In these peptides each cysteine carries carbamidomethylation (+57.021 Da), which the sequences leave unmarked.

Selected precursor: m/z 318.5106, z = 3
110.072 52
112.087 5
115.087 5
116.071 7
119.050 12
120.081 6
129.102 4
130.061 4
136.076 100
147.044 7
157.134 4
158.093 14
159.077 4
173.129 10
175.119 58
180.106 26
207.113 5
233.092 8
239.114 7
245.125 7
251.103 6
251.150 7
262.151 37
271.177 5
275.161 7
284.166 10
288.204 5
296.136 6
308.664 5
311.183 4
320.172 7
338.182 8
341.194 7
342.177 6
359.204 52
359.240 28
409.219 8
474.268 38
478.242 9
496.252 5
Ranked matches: {"SLHTGVPSR": "99%"}
Theoretical neutral mass: 952.5090 Da; Precursor error: +1.0 ppm; Explained intensity: 56%; Cleavages seen: 5 of 8; Observed mass: 952.510 Da; Residues the ladder does not order: S1-H3, T4-G5
Matched peaks:
110.072 52 immonium H
112.087 5 immonium R-NH3
115.087 5 unknown
116.071 7 unknown
119.050 12 unknown
120.081 6 unknown
129.102 4 unknown
130.061 4 unknown
136.076 100 unknown
147.044 7 unknown
157.134 4 unknown
158.093 14 y1-NH3
159.077 4 int(TG)
173.129 10 a2
175.119 58 y1
180.106 26 y3++
207.113 5 unknown
233.092 8 unknown
239.114 7 int(HT)
245.125 7 y2-NH3
251.103 6 unknown
251.150 7 int(LH)
262.151 37 y2
271.177 5 unknown
275.161 7 unknown
284.166 10 unknown
288.204 5 unknown
296.136 6 int(HTG)
308.664 5 unknown
311.183 4 unknown
320.172 7 b3-H2O
338.182 8 b3
341.194 7 y3-H2O
342.177 6 y3-NH3
359.204 52 y3
359.240 28 unknown
409.219 8 int(LHTG)
474.268 38 unknown
478.242 9 b5-H2O
496.252 5 b5

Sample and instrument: The biological material was derived from Rattus norvegicus. The study defines the protein composition of scent marks deposited by female rats and compares it with voided urine and clitoral gland extracts to identify the tissue origin of scent proteins. Samples come from Brown Norway and Wistar Han laboratory females and from wild-caught females, and were analysed by label-free quantitative proteomics. The sample: method: nanoLC-MS/MS, data-dependent acquisition, label-free. For digestion, trypsin was used.